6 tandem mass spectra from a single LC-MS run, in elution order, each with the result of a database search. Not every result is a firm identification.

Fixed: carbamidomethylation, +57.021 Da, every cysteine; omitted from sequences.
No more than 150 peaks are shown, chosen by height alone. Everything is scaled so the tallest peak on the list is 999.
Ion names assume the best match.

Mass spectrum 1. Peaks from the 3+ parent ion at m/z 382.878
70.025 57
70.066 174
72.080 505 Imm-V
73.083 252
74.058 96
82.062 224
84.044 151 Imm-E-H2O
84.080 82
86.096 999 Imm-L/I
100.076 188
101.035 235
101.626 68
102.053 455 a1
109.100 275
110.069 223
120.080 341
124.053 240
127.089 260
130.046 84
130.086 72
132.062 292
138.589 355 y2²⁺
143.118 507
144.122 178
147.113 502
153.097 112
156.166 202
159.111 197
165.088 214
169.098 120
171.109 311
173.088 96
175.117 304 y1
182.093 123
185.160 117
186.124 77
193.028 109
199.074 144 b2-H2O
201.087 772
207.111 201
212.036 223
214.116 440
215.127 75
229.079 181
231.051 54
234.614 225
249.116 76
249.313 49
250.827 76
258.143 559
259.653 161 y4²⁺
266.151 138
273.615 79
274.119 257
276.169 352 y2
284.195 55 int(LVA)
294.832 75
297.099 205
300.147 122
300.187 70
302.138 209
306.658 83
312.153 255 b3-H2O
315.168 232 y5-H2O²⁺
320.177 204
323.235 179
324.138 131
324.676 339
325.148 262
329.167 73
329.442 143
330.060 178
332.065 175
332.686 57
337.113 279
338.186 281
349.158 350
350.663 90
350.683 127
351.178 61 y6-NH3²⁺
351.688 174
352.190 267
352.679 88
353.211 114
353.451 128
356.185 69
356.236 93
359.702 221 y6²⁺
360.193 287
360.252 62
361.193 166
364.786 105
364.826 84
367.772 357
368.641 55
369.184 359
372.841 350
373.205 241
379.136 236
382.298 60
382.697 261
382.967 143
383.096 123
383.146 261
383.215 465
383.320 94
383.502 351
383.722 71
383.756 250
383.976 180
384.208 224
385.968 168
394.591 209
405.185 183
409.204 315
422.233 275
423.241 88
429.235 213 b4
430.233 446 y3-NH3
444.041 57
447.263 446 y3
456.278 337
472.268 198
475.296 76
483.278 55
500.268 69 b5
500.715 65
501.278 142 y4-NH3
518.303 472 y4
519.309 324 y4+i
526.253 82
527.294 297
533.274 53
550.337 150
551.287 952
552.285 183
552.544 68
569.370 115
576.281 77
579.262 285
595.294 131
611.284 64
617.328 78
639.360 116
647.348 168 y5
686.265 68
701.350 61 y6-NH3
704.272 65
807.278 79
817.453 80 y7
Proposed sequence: ESLVAEAK(+43.01)TR (prob. 90%)
Precursor neutral mass: 1145.612 Da
Residues the ladder does not order: E1-L3

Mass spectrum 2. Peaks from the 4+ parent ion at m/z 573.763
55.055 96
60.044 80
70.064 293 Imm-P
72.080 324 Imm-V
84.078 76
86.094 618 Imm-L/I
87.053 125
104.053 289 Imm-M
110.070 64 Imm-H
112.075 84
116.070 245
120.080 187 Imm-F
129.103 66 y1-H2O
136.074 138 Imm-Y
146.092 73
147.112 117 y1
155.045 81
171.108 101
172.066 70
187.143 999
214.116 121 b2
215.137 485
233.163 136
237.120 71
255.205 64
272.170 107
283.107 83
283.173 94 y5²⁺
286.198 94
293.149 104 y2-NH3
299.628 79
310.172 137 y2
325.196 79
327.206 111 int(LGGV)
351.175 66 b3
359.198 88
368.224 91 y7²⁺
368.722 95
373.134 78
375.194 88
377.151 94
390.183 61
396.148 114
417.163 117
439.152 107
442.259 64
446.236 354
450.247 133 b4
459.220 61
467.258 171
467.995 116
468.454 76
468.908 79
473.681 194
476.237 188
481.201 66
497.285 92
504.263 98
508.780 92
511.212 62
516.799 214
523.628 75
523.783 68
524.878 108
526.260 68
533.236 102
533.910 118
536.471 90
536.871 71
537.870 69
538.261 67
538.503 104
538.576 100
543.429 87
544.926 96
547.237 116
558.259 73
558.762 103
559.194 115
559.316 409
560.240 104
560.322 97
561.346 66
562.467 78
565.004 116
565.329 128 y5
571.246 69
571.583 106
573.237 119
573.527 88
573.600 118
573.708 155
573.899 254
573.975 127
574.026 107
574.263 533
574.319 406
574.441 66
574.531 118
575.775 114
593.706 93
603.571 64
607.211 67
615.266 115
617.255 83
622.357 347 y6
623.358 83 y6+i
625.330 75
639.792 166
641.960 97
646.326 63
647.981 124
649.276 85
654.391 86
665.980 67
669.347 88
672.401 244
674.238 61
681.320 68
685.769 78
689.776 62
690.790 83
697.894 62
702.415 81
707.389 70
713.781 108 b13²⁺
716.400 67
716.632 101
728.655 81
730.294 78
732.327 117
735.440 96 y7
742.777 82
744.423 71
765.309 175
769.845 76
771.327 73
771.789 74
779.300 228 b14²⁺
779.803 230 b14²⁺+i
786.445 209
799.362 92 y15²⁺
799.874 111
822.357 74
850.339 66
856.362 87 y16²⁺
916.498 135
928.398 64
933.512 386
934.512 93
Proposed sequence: VNHVMNGDFYPGGMLGGVVYK + a calcium ion in place of two protons (+37.947 Da) (site open) (prob. 90%)
Precursor neutral mass: 2291.023 Da

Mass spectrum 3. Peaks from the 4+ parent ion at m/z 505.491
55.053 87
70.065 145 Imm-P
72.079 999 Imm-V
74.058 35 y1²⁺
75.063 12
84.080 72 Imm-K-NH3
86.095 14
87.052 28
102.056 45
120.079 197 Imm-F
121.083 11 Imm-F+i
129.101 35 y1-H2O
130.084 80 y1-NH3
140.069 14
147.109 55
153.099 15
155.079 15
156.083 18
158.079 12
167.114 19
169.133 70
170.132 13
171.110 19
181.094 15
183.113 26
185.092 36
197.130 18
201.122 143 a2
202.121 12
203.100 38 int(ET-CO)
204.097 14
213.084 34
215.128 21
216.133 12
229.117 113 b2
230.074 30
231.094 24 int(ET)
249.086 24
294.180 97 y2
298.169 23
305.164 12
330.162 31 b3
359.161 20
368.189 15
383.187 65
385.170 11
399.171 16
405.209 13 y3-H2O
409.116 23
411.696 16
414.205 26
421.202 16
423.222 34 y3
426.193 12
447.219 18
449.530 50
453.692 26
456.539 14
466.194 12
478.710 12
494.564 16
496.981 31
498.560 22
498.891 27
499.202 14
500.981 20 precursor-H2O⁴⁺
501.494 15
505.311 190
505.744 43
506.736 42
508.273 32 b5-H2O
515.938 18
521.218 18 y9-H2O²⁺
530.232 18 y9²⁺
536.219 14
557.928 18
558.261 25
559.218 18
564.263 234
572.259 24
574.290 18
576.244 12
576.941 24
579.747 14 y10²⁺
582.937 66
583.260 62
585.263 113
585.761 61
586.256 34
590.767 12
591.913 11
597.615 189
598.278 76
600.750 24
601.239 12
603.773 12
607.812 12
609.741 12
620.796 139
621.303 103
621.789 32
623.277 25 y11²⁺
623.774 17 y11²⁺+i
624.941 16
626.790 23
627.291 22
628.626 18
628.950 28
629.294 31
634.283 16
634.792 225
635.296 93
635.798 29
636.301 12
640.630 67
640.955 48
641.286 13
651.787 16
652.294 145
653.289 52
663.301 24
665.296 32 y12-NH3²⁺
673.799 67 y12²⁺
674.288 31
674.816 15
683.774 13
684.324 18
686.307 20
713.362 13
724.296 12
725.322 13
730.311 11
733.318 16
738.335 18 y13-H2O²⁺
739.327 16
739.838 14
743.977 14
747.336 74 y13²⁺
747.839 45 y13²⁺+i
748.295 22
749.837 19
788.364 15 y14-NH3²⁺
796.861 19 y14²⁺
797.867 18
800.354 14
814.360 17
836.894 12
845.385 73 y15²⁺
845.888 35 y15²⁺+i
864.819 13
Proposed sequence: VETPVFTSVGNVVNDEFK with a calcium ion in place of two protons (+37.947 Da) (unlocalised) (prob. 90%)
Precursor neutral mass: 2017.935 Da

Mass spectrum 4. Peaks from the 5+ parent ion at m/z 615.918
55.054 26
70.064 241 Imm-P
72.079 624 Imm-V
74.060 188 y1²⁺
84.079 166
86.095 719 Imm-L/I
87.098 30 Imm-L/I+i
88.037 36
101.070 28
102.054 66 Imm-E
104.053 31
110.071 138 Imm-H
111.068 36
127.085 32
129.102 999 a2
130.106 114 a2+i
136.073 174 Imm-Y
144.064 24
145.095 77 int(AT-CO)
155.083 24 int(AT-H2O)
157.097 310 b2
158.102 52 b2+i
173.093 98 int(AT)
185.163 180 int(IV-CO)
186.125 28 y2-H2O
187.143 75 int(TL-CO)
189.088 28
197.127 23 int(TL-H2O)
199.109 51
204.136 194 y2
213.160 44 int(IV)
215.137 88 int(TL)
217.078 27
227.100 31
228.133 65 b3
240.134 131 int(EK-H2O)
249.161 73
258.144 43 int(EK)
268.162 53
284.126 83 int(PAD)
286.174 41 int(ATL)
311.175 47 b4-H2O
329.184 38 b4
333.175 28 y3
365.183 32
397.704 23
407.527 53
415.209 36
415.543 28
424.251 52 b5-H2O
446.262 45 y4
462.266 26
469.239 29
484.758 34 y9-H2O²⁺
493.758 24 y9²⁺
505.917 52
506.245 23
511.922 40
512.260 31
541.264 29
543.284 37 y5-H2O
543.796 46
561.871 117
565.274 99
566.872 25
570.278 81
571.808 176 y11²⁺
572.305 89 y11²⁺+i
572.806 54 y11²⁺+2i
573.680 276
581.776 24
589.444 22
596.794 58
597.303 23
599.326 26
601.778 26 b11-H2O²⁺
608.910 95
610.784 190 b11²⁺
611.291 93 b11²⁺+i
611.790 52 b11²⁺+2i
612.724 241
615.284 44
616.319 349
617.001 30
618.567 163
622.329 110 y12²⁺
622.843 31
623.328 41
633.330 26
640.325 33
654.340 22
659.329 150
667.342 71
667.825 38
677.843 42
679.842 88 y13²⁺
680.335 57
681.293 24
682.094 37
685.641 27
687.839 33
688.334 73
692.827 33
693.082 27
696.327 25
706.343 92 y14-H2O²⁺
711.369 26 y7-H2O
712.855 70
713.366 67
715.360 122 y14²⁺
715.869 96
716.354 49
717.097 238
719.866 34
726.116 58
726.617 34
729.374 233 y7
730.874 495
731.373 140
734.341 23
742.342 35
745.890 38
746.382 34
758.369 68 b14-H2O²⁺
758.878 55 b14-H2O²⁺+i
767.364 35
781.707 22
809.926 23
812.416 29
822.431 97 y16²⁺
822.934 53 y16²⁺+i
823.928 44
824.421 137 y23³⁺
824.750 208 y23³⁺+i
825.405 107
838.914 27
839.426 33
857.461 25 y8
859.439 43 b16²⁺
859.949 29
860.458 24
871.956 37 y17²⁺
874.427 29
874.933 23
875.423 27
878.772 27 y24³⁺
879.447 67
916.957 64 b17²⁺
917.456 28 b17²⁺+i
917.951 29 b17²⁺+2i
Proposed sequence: GVATLYPETIHIVTLADTGVEKPADLEGK with a calcium ion in place of two protons (+37.947 Da); the site is not settled (prob. 90%)
Precursor neutral mass: 3074.554 Da

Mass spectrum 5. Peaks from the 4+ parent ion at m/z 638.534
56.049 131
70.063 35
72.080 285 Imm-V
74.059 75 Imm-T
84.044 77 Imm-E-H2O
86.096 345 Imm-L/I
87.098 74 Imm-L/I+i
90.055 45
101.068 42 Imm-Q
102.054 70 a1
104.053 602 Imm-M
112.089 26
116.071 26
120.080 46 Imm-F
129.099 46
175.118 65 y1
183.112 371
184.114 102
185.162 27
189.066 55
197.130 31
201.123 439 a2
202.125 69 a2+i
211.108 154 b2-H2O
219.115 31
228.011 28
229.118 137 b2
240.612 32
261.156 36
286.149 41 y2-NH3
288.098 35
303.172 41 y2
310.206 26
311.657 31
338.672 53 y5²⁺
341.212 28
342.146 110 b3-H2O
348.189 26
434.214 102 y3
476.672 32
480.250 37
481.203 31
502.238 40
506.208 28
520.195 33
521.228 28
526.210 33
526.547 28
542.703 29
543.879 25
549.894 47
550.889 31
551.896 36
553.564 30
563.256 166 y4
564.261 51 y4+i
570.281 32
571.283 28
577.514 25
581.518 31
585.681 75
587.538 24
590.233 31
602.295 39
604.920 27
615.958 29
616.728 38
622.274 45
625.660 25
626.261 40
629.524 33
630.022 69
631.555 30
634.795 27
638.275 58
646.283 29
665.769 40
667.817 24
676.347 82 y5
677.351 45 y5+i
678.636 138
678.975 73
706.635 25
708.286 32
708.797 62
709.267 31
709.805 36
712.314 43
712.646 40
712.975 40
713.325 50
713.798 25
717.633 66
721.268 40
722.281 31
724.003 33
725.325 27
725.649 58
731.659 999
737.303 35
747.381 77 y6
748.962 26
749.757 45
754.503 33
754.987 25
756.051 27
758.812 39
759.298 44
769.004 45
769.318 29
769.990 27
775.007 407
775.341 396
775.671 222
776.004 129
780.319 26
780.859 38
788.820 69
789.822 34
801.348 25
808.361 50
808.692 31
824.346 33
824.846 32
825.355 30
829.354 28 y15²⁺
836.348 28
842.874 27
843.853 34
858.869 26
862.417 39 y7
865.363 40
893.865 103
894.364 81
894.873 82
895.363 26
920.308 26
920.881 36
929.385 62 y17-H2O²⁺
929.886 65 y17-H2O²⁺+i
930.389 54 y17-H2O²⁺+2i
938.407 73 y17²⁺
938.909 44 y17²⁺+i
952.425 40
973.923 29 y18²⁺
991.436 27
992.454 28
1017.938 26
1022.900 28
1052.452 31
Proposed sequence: EVMGTSAFAAATGQTVEDALEMQR with a calcium ion in place of two protons (+37.947 Da) (unlocalised) (prob. 40%)
Precursor neutral mass: 2550.107 Da

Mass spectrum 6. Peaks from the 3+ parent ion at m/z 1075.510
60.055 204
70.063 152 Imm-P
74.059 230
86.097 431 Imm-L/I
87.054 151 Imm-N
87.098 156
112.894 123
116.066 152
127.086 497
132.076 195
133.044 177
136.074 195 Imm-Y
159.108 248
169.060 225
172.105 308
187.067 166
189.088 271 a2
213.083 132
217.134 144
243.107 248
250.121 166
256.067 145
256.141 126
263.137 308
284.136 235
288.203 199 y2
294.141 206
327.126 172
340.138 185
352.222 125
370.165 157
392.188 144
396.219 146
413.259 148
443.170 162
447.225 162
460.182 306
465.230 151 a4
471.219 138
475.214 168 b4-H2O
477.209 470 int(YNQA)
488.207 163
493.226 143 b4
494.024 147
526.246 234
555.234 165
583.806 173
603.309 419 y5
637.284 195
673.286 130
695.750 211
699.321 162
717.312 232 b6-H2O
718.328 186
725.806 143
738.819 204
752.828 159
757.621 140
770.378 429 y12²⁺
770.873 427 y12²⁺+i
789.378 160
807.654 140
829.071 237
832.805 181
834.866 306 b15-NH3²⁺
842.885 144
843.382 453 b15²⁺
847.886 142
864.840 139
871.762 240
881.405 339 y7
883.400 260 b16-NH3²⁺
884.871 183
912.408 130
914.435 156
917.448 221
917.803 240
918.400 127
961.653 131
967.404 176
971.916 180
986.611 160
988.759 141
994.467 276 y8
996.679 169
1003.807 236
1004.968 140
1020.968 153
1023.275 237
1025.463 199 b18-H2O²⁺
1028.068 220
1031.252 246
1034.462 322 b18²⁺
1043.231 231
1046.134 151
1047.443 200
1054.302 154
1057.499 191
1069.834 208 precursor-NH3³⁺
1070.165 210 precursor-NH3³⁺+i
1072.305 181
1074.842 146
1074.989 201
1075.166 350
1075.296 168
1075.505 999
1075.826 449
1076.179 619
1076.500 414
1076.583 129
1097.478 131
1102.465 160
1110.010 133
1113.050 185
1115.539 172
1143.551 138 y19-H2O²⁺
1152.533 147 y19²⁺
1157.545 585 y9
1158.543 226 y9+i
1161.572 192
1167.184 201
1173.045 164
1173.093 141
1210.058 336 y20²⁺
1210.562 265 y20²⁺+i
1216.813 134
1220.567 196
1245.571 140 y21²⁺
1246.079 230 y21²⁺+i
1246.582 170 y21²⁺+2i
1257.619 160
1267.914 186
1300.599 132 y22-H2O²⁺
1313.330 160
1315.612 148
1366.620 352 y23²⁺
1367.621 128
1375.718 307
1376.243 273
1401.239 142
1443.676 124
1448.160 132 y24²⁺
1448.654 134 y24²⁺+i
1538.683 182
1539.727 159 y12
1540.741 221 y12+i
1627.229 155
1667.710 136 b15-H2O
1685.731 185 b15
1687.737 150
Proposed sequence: ESLYNQAN(+0.98)QIAHDEAPWVYLDYADELR (prob. 70%) / ESLYNQANQ(+0.98)IAHDEAPWVYLDYADELR (prob. 10%)
The site of the modification is ambiguous.
Precursor neutral mass: 3223.508 Da

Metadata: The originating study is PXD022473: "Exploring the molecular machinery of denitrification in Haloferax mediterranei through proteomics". Species sampled: Haloferax mediterranei ATCC 33500. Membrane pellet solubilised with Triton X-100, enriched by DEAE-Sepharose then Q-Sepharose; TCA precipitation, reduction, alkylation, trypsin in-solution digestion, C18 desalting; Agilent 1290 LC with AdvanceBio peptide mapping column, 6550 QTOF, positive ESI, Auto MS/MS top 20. Digestion was done with trypsin. Which fragmentation method? CID.